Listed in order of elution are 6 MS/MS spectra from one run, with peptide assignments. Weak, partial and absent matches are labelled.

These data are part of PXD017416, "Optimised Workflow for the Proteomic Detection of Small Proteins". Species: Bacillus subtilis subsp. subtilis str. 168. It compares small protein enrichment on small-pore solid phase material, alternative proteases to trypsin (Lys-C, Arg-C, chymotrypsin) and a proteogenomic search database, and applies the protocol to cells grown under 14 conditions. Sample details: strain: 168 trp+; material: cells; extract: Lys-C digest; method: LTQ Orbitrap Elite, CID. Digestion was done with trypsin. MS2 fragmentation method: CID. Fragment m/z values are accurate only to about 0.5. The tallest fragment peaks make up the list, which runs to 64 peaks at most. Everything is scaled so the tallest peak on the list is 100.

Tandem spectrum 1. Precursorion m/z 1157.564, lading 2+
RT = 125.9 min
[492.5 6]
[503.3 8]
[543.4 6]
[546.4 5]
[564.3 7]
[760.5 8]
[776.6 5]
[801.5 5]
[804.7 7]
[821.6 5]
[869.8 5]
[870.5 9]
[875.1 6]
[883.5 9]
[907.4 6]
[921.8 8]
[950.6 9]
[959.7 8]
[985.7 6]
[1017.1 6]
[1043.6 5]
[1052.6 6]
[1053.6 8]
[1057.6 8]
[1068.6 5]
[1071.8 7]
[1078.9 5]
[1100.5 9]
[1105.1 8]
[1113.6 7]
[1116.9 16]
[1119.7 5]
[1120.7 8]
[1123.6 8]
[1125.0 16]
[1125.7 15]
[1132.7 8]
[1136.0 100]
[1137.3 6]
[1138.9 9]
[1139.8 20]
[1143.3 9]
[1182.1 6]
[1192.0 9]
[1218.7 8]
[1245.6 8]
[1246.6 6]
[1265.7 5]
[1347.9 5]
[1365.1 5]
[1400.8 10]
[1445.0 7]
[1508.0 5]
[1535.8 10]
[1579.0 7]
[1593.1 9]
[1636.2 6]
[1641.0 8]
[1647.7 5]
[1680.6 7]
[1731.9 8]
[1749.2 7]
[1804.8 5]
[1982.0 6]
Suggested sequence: DTYSVIGGGDSAAAVEK(carb)FGLADK 80%
Precursor neutral mass: 2313.113 Da
Ions assigned:
503.3: y5
821.6: y7 +K(carb)F
950.6: y8 +E
1120.7: y10 +AV
1192.0: y11 +A
1579.0: y16
875.1: y18^2 +IG
1100.5: y22^2
1052.6: b11
1123.6: b12 +A
1265.7: b14 +AA
1982.0: b20
1245.6: y12-NH3
1731.9: y18-NH3
1647.7: b17-NH3
1246.6: y12-NH3+i

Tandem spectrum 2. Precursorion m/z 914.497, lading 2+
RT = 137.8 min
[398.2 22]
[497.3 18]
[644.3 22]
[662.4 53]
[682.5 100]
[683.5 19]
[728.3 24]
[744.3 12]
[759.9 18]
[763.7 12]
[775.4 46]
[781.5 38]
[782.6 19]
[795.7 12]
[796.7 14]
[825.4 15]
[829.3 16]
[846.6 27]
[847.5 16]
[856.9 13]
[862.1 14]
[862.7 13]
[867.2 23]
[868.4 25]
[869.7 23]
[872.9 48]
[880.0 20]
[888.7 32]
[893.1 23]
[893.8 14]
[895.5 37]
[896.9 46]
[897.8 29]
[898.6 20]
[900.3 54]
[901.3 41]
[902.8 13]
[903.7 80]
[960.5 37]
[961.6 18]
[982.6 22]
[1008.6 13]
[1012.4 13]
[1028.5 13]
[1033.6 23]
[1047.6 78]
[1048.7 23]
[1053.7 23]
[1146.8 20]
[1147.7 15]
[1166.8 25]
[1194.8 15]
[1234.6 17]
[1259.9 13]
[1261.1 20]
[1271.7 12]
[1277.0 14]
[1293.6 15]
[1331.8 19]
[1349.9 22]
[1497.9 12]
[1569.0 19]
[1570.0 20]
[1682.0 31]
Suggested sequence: (carb)-QIIVNAVSGGAIDTDALK 90%
Protein match: Enoyl-[acyl-carrier-protein] reductase [NADPH] FabL (fabL, P71079) | Position in protein: 176-193 | Precursor neutral mass: 1826.979 Da | Stretches of unproven order: Q1-I3, N5-A6, D13-D15
Ions assigned:
662.4: y6
775.4: y7 +I
846.6: y8 +A
903.7: y9 +G
960.5: y10 +G
1047.6: y11 +S
1146.8: y12 +V
1331.8: y14 +NA
398.2: b3 +(carb)-QII
497.3: b4 +V
682.5: b6 +NA
781.5: b7 +V
868.4: b8 +S
982.6: b10 +GG
1053.7: b11 +A
1166.8: b12 +I
1497.9: b15 +DTD
1569.0: b16 +A
1682.0: b17 +L
644.3: y6-H2O
763.7: b7-H2O or y16-H2O^2
683.5: b6+i
782.6: b7+i
847.5: y8+i
961.6: y10+i
1048.7: y11+i
1147.7: y12+i
1570.0: b16+i

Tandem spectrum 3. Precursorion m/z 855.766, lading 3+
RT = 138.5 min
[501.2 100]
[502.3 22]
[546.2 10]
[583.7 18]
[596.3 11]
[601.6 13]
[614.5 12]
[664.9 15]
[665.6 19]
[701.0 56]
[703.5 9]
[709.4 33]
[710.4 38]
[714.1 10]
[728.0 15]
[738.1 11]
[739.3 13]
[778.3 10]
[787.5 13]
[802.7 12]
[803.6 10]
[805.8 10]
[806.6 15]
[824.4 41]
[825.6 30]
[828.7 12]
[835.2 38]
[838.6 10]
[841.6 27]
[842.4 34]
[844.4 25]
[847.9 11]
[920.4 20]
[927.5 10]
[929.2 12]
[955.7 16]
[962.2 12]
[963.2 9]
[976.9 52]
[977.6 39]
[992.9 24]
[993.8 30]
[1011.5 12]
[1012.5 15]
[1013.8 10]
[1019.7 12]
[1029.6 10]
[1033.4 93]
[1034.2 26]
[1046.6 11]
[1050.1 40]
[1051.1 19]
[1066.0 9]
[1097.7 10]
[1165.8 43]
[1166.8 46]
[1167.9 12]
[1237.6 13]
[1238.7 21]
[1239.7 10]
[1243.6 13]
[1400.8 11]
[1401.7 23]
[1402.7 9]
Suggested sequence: (carb)-GAHSAEIDPSTQYPIIDLLPEQK 70%
Precursor neutral mass: 2564.276 Da
Ions assigned:
501.2: y4
614.5: y5 +L
842.4: y7 +DL
955.7: y8 +I
1165.8: y10 +PI
583.7: y10^2
664.9: y11^2 +Y
929.2: y16^2
1050.1: y18^2 +EI
709.4: b7
824.4: b8 +D
1237.6: b12
1400.8: b13 +Y
701.0: b13^2
976.9: b18^2
1033.4: b19^2 +L
596.3: b6 or y5-H2O
502.3: y4+i

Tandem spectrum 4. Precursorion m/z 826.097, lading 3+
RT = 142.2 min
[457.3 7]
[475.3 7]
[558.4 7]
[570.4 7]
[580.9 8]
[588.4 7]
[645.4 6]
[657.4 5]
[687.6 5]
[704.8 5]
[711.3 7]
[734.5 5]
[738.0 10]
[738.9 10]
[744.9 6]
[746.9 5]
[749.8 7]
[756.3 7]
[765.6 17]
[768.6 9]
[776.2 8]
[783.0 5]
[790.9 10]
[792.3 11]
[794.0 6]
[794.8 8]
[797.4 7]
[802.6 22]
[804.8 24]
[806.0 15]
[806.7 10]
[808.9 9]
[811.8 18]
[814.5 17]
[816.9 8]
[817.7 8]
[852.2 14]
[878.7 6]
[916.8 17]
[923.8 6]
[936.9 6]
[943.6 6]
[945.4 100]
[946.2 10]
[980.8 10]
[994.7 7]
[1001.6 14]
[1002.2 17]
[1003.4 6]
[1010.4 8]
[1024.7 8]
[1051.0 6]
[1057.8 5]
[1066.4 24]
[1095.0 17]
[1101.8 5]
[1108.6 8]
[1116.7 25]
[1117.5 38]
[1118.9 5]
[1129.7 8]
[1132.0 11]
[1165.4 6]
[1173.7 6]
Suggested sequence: MLTEIGEVENAEPYIRAK(carb)LEK 50%
Precursor neutral mass: 2475.269 Da
Ions assigned:
580.9: y9^2
738.0: y12^2 +NAE
802.6: y13^2 +E
852.2: y14^2 +V
916.8: y15^2 +E
945.4: y16^2 +G
1001.6: y17^2 +I
1066.4: y18^2 +E
475.3: b4
588.4: b5 +I
756.3: b7-H2O
1116.7: y19^2 or b10

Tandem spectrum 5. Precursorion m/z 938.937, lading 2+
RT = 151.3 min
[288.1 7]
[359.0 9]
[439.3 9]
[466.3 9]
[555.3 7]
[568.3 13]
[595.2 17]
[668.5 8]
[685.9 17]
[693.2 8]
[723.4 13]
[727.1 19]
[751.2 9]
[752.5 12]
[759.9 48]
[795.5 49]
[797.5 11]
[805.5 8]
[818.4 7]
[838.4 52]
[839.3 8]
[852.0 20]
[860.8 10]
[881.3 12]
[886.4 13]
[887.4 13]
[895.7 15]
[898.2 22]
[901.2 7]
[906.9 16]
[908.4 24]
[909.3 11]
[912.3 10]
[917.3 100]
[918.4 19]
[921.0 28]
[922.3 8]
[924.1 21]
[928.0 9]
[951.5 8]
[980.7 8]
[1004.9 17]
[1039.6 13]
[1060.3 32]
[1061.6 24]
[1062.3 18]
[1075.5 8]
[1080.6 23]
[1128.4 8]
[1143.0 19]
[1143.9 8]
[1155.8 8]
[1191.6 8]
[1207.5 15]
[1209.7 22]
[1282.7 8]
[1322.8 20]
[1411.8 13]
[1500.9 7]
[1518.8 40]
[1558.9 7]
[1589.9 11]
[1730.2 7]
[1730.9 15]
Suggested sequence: (carb)-MIAPVLEELDQEM(ox)GDK 90%
Protein match: Thioredoxin (trxA, P14949) | Position in protein: 34-49 | Precursor neutral mass: 1875.859 Da | Stretches of unproven order: P4-V5, G14-D15
Ions assigned:
466.3: y4
595.2: y5 +E
723.4: y6 +Q
838.4: y7 +D
951.5: y8 +L
1080.6: y9 +E
1209.7: y10 +E
1322.8: y11 +L
1518.8: y13 +PV
759.9: y13^2
1589.9: y14 +A
795.5: y14^2
852.0: y15^2 +I
288.1: b2 +(carb)-MI
555.3: b5 +APV
668.5: b6 +L
797.5: b7 +E
1039.6: b9 +EL
1282.7: b11 +DQ
1411.8: b12 +E
1558.9: b13 +M(ox)
1730.9: b15 +GD
1191.6: y10-H2O
1500.9: y13-H2O
751.2: y13-H2O^2
839.3: y7+i

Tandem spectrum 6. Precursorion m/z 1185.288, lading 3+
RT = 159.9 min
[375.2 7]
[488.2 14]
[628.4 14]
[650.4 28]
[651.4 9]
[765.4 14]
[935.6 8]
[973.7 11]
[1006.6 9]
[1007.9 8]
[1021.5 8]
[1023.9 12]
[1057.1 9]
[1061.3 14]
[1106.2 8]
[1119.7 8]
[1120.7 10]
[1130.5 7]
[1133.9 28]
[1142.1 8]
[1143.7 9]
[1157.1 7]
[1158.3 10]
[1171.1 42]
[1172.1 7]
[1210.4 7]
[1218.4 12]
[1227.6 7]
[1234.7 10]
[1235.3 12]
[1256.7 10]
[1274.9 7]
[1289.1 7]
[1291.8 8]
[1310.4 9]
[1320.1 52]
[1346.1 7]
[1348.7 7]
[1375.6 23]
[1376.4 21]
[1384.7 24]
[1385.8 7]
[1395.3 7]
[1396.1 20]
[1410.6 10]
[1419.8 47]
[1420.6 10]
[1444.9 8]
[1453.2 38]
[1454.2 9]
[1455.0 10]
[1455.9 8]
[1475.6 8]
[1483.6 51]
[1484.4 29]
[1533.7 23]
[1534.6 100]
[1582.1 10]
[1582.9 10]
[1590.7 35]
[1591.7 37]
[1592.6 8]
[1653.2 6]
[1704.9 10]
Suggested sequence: (carb)-IAFITGAAQGIGEAVARTLASQGAHIAAVDYNPEK 80%
Precursor neutral mass: 3552.842 Da
Ions assigned:
650.4: y5
765.4: y6 +D
935.6: y8 +AV
1006.6: y9 +A
1119.7: y10 +I
1256.7: y11 +H
1384.7: y13 +GA
1106.2: y21^2
1142.1: y22^2 +A
1234.7: y24^2 +GE
1320.1: y26^2 +GI
1455.0: y29^2 +AAQ
1483.6: y30^2 +G
1533.7: y31^2 +T
1590.7: y32^2 +I
375.2: b3 +(carb)-IAF
488.2: b4 +I
973.7: b10
1143.7: b12 +IG
1218.4: b25^2
1274.9: b26^2 +I
1310.4: b27^2 +A
1346.1: b28^2 +A
1395.3: b29^2 +V
1453.2: b30^2 +D
1534.6: b31^2 +Y
1591.7: b32^2 +N
1061.3: b32^3
628.4: b6-H2O
651.4: y5+i
1385.8: y13+i